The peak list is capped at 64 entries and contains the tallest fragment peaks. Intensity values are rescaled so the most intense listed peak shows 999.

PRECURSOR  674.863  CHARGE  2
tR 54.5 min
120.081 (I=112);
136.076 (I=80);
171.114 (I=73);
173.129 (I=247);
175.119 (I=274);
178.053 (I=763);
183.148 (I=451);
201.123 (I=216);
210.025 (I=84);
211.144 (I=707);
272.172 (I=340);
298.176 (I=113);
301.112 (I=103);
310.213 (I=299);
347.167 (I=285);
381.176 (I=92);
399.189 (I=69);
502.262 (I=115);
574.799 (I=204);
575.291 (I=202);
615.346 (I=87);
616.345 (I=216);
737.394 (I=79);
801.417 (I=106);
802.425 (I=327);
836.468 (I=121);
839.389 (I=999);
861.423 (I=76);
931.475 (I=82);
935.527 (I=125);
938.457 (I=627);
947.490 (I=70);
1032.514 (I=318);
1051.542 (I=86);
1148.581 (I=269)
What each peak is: [(136.076, "immonium Y"), (173.129, "a(2)"), (175.119, "y(1)"), (183.148, "PL-28 internal"), (201.123, "b(2)"), (211.144, "PL internal"), (298.176, "b(3)"), (310.213, "PLV internal"), (347.167, "y(3)"), (574.799, "y(10)^2"), (839.389, "y(7)"), (938.457, "y(8)"), (1051.542, "y(9)")]
Leading candidate: LSPLVYTLDGDR
Probability: 99%
Competing matches: none
PTMs: none; Molecular formula: C60H97N15O20; Theoretical neutral mass: 1347.7034 Da; Matched intensity: 55%; Backbone bonds with an ion: 6 of 11; Protein match: Nitroreductase family deazaflavin-dependent oxidoreductase (RAM_42925, A0A9R0P642); Species: Amycolatopsis mediterranei; Measured neutral mass: 1347.711 Da; Residues the ladder does not order: L1-S2, Y6-D9, G10-D11

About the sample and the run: The sample was obtained from Amycolatopsis mediterranei S699. Conditions of this sample: material: cells. Protease used: trypsin. Spectra from Q Exactive.